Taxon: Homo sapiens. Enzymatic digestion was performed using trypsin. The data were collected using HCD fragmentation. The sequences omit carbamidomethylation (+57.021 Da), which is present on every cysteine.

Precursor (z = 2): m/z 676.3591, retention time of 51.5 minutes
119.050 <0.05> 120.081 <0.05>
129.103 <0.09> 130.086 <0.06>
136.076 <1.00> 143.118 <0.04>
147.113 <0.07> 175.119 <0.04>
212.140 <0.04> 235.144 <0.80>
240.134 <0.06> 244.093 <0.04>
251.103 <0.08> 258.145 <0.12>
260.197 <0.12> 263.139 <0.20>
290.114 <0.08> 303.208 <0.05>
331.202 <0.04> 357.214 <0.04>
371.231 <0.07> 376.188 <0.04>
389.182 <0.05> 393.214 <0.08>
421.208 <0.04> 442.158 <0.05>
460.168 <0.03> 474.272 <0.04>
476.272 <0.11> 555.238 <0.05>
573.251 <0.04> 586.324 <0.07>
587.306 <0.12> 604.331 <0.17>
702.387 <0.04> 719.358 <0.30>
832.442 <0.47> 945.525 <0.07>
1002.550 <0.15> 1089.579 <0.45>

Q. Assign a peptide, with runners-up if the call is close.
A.
1. VYSGILN(deam)QSEIK [almost certain, 99%]

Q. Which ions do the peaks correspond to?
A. 147.113 [y(1)], 260.197 [y(2)], 476.272 [y(4)], 604.331 [y(5)], 719.358 [y(6)], 832.442 [y(7)], 945.525 [y(8)], 1002.550 [y(9)], 1089.579 [y(10)], 263.139 [b(2)], 129.103 [y(1)-H2O], 130.086 [y(1)-NH3], 371.231 [y(3)-H2O], 586.324 [y(5)-H2O], 587.306 [y(5)-NH3], 389.182 [b(4)-H2O], 235.144 [a(2)], 240.134 [internal-SGI-H2O], 244.093 [internal-N(deam)Q], 251.103 [internal-YS], 258.145 [internal-SGI], 421.208 [internal-YSGI], 460.168 [internal-N(deam)QSE], 136.076 [imm(Y)]

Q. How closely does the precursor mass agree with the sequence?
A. With a calculated m/z of 676.3588, the error comes to +0.4 ppm.

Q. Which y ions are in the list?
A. y1, y2, y4, y5, y6, y7, y8, y9 and y10.

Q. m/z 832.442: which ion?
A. m/z 832.442 is identified as y(7), representing the last 7 residues (LNQSEIK), charge 1+.

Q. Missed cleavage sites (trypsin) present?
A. No site was missed.